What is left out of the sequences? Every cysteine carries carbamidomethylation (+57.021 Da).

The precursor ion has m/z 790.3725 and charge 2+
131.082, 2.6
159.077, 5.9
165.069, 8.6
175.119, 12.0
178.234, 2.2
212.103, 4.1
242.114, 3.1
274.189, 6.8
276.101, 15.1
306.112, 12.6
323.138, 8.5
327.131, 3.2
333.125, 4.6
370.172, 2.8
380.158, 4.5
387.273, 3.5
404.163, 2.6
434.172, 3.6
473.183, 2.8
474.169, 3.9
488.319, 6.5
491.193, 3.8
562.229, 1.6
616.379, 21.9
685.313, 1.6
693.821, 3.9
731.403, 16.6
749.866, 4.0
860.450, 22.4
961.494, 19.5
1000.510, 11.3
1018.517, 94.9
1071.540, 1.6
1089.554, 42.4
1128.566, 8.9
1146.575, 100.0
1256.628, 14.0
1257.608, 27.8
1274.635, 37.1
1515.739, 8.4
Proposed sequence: SAM[Oxidation]QGAGTEDQTLVR (very high, 99%)
Calculated monoisotopic mass: 1578.7308 Da
Explained intensity: 91%
Backbone bonds with an ion: 13 of 14
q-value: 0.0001
Species: Trichoplusia ni
Observed mass: 1578.730 Da
Peak labels: 1146.575 y11, 1018.517 y9, 1089.554 y10, 1274.635 y12, 1257.608 y12-NH3, 860.450 y7, 616.379 y5, 961.494 y8, 731.403 y6, 276.101 M[Oxidation]Q internal, 1256.628 y12-H2O, 306.112 b3, 175.119 y1, 1000.510 y9-H2O, 1128.566 y11-H2O, 274.189 y2, 488.319 y4, 159.077 b2, 333.125 M[Oxidation]QG internal, 474.169 b5-NH3, 491.193 b5, 434.172 b4, 387.273 y3, 242.114 b3-CH4SO, 370.172 b4-CH4SO, 473.183 b5-H2O, 404.163 AM[Oxidation]QG internal, 131.082 a2, 562.229 b6, 1071.540 y10-H2O

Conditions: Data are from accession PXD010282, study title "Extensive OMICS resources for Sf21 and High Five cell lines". The study covers Spodoptera frugiperda and Trichoplusia ni. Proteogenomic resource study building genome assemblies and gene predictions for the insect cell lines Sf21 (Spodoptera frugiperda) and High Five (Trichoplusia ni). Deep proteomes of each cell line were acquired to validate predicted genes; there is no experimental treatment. The sample: strain: High Five; material: cells; extract: tryptic peptides, high pH reversed-phase prefractionated; method: MaxQuant Andromeda peak list, HCD FTMS. Proteins were digested with trypsin. Fragments with a clear isotope pattern were recalculated as singly charged ions.